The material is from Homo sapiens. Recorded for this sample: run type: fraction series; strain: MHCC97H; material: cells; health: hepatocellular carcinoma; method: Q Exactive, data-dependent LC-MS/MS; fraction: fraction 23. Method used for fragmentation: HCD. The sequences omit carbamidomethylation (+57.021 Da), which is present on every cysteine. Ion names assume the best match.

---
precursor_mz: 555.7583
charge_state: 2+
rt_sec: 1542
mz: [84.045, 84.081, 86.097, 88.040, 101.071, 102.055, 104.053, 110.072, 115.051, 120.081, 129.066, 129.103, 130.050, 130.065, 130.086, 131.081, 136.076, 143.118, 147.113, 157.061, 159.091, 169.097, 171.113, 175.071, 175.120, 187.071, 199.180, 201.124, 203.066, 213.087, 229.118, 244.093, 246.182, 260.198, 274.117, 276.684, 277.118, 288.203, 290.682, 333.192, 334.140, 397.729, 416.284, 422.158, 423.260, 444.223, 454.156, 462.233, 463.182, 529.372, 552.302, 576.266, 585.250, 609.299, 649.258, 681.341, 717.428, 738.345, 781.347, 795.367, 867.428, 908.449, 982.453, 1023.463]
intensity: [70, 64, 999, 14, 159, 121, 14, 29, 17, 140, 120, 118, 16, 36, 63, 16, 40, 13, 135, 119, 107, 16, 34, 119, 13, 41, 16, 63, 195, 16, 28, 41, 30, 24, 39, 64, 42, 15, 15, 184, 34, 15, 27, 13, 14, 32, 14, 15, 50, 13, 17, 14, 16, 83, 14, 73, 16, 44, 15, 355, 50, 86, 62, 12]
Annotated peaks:
mz,ion
84.045,Imm-E-H2O
84.081,Imm-K-NH3
86.097,Imm-L/I
88.040,Imm-D
102.055,Imm-E
120.081,Imm-F
129.103,y1-H2O
130.086,y1-NH3
143.118,internal IG-CO
147.113,y1
159.091,Imm-W
171.113,internal IG
175.071,a2
187.071,internal GE
201.124,internal DI-CO
203.066,b2
229.118,internal DI
277.118,internal EF
333.192,y2
334.140,internal GEF
444.223,y3-H2O
462.233,y3
463.182,internal GEFE
609.299,y4
738.345,y5
795.367,y6
908.449,y7
Matches:
1) SDIGEFEWK, confident
Modifications: none | Elemental formula: C51H71N11O17 | Monoisotopic mass: 1109.5029 Da | Precursor mass error: -0.8 ppm | Measured neutral mass: 1109.502 Da | Order not fixed by the main ion series: S1-D2